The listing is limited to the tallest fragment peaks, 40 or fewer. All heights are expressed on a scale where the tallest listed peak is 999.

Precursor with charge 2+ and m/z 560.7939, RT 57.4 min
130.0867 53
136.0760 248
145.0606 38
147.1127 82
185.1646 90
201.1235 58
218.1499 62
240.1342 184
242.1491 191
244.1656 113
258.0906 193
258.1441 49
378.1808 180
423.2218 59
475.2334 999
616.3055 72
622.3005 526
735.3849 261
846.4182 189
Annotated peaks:
| m/z | ion |
|---|---|
| 147.1127 | y1+ +K |
| 218.1499 | y2+ +A |
| 378.1808 | y3+ +C[Carbamidomethyl] |
| 475.2334 | y4+ +P |
| 622.3005 | y5+ +F |
| 735.3849 | y6+ +L |
| 145.0606 | b2+ +GS |
| 258.1441 | b3+ +L |
| 130.0867 | y1-NH3+ |
| 201.1235 | y2-NH3+ |
| 846.4182 | y7-NH3+ |
| 240.1342 | b3-H2O+ |
| 242.1491 | LQ internal |
| 258.0906 | PC[Carbamidomethyl] internal |
Peptide candidates: {"GSLQLFPC[Carbamidomethyl]AK": 0.99}
Modified residues: carbamidomethylation on C8
Calculated mass: 1119.5747 Da
Intensity explained: 84%
Bonds covered: 8 of 9
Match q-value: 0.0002
Protein: Obscurin (Obscn, A2AAJ9)
Location: 4959-4968
Protein's organism: Mus musculus
Order not shown by the fragments: G1-S2

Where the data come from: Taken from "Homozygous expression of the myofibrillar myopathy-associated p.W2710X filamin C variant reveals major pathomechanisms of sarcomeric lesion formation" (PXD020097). The biological material was derived from Mus musculus. The digesting enzyme was trypsin. Acquired on Q Exactive.